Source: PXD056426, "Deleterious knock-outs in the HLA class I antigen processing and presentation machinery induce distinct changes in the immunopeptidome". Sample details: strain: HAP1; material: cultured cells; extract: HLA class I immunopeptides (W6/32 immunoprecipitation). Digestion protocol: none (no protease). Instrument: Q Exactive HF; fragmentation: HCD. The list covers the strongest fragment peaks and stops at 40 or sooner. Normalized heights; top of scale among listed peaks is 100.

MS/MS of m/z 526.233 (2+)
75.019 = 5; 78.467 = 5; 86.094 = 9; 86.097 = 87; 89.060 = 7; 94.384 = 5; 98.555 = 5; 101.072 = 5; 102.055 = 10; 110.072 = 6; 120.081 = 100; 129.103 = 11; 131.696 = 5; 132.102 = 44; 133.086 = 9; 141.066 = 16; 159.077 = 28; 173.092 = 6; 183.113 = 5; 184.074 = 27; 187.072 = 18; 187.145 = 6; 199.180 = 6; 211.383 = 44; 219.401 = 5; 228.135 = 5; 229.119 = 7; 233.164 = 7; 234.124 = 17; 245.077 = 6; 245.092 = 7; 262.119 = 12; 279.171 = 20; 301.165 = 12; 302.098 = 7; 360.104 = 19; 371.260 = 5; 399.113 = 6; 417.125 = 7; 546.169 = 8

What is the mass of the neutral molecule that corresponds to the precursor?
1050.451 Da, calculated as (m/z − 1.00728) × 2.

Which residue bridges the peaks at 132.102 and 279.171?
Gap: 147.069 | Match: phenylalanine (F) | Residue mass: 147.068

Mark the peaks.
86.097,L/I immonium
102.055,E immonium
120.081,F immonium
132.102,y1
159.077,a2
187.072,b2
228.135,internal IN
234.124,internal NF-28
245.077,internal ED
262.119,internal NF
279.171,y2
302.098,b3
360.104,internal EDD
399.113,b4-18
417.125,b4
546.169,b5

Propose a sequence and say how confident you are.
GEDDEINFL - 99%